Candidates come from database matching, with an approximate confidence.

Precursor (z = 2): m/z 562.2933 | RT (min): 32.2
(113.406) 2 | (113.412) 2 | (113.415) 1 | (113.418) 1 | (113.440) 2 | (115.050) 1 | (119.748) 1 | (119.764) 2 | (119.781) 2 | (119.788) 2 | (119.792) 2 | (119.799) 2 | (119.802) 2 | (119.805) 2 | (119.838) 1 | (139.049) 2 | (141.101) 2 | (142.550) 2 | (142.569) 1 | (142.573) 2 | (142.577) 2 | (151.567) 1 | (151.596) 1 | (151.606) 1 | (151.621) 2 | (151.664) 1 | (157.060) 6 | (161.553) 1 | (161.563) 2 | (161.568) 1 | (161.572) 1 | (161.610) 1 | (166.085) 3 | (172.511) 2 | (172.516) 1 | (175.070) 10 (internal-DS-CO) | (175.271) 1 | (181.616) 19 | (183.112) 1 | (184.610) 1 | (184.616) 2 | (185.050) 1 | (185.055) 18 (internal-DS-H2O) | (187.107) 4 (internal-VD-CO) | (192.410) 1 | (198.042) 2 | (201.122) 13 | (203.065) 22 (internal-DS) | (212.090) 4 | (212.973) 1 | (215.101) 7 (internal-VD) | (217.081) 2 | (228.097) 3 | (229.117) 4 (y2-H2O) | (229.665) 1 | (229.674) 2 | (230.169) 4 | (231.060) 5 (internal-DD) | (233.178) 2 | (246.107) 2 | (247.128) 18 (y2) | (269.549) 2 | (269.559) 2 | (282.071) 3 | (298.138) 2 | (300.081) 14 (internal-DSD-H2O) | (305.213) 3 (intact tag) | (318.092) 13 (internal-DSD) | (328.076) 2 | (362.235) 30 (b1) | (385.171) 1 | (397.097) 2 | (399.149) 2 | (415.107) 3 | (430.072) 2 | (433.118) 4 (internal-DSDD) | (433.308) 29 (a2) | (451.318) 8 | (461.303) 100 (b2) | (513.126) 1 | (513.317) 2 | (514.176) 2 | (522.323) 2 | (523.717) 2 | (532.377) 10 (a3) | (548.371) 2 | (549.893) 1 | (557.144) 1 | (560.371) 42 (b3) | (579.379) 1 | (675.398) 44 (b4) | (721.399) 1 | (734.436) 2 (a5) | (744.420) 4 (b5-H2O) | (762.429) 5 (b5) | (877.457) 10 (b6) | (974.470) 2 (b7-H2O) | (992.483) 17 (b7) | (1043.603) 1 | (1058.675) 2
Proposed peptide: [+304.2071]-GVVDSDDL (secure)
Modified residues: a TMTpro tag on the N-terminus | Calculated mass: 1122.5729 Da | Backbone bonds with an ion: 7 of 7 | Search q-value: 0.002 | Source protein: Endoplasmin (HSP90B1, P14625) | Taxon: Homo sapiens | Observed mass: 1122.572 Da | Specificity: one end was not made by the enzyme

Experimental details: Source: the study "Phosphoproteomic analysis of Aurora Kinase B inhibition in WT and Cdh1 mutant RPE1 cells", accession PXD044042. The origin of the sample is Homo sapiens. Recorded for this sample: strain: RPE1; material: cells; tmt mix: wild type and Cdh1 mutant, barasertib and untreated. Proteins were cut into peptides with trypsin. Acquired on Orbitrap Eclipse with HCD.